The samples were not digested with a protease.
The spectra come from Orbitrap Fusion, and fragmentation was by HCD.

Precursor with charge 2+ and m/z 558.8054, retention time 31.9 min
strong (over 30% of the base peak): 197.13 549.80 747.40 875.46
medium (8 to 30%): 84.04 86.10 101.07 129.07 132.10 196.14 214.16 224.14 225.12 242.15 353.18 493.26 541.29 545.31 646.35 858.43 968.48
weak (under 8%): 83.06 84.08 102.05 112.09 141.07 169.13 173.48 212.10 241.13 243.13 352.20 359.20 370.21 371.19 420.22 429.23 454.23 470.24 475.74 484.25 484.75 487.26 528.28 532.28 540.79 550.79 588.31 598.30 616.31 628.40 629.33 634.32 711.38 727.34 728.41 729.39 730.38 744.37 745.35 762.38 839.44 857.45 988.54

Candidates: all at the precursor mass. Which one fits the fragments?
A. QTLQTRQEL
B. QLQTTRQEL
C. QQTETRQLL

Result: B, QLQTTRQEL. The counts of b and y ions that match are 6 for A, 10 for B and 4 for C.

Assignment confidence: very strong
Assignments:
132.10 y1
545.31 y4
646.35 y5
747.40 y6
875.46 y7
988.54 y8
242.15 b2
370.21 b3
728.41 b6
493.26 b8^2
243.13 y2-H2O
371.19 y3-H2O
528.28 y4-NH3
629.33 y5-NH3
729.39 y6-H2O
730.38 y6-NH3
857.45 y7-H2O
858.43 y7-NH3
429.23 y7-H2O^2
224.14 b2-H2O
225.12 b2-NH3
352.20 b3-H2O
353.18 b3-NH3
454.23 b4-NH3
711.38 b6-NH3
839.44 b7-NH3
420.22 b7-NH3^2
968.48 b8-NH3
484.25 b8-H2O^2
484.75 b8-NH3^2
101.07 a1
214.16 a2
549.80 precursor-H2O^2
359.20 int. TTR
487.26 int. QTTR
84.04 imm. E-H2O
86.10 imm. L/I
102.05 imm. E
112.09 imm. R-NH3